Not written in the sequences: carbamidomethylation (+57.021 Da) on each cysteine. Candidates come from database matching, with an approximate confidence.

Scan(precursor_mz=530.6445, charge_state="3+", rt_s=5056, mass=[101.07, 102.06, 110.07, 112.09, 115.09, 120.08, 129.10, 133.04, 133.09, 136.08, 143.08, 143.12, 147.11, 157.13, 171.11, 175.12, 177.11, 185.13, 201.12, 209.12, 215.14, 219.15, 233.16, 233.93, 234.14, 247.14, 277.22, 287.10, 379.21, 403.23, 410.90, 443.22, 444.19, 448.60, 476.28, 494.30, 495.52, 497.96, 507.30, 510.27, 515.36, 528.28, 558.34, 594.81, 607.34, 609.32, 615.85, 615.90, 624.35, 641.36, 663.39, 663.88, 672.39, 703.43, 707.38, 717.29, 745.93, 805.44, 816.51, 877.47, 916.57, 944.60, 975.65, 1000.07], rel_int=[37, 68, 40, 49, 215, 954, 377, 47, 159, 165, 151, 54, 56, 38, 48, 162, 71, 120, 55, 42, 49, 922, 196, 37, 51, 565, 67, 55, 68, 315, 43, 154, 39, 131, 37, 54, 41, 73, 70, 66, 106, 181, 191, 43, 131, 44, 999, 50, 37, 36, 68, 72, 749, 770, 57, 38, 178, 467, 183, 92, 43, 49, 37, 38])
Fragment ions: y1 at 175.12 | y3 at 379.21 | y4 at 507.30 | y6 at 703.43 | y7 at 816.51 | y8 at 944.60 | y10^2 at 558.34 | y11^2 at 615.85 | y11^3 at 410.90 | y12^2 at 672.39 | y12^3 at 448.60 | y13^2 at 745.93 | b2 at 247.14 | y11-17^2 at 607.34 | y12-17^2 at 663.88 | a2 at 219.15 | N(deam)GN internal at 287.10 | immonium R-17 at 112.09 | immonium F at 120.08
Matches:
1) VFLN(deam)GNKLPVKGFR (prob. 99%)
Formula: C75H120N20O18
Explained intensity: 60%
Protein: DNA topoisomerase 2-alpha (TOP2A, P11388)
Protein's organism: Homo sapiens
Precursor neutral mass: 1588.912 Da

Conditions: Source organism: Homo sapiens. Proteolysis: trypsin. The method of fragmentation was HCD.